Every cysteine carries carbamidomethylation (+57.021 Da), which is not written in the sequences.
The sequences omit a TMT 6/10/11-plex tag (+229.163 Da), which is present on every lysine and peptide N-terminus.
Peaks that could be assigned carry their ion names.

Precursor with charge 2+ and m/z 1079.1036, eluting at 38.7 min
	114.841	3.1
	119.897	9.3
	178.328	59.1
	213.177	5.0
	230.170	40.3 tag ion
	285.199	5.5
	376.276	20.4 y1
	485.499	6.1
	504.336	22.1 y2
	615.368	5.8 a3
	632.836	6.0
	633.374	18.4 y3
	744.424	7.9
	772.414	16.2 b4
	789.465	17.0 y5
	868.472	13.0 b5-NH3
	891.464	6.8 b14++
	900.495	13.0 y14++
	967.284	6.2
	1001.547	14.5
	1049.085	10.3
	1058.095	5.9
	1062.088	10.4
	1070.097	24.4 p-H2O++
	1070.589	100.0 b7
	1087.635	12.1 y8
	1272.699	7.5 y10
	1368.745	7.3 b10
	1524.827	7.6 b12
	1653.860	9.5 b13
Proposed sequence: QREELGQGLQGVEQK
Reliability: 0.99
Close rivals: none
Modifications: only the fixed ones | Molecular formula: C86[13C]8H159N25[15N]2O30 | Monoisotopic mass: 2156.1955 Da | Error: -1.3 ppm | Matched intensity: 70% | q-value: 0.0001 | Organism: Homo sapiens | Residues the ladder does not order: R2-E4, G6-Q7, G8-Q10, G11-V12

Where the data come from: Species of origin: Homo sapiens. The study tests whether reduced nicotinamide mononucleotide (NMNH) raises NAD+ and NADH more strongly than NMN and how it affects glycolysis, the TCA cycle and cell growth. Proteomics of human cultured cells treated with NMNH or control used TMT sixplex labelling, so each run holds a mix of conditions, apparently split into HPLC fractions. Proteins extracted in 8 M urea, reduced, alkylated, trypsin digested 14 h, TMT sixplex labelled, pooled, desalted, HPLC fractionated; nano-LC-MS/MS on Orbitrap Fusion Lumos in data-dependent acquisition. Conditions of this sample: material: cultured cells. Digestion of the proteins employed trypsin. Instrument: Orbitrap Fusion Lumos (fragmentation by HCD).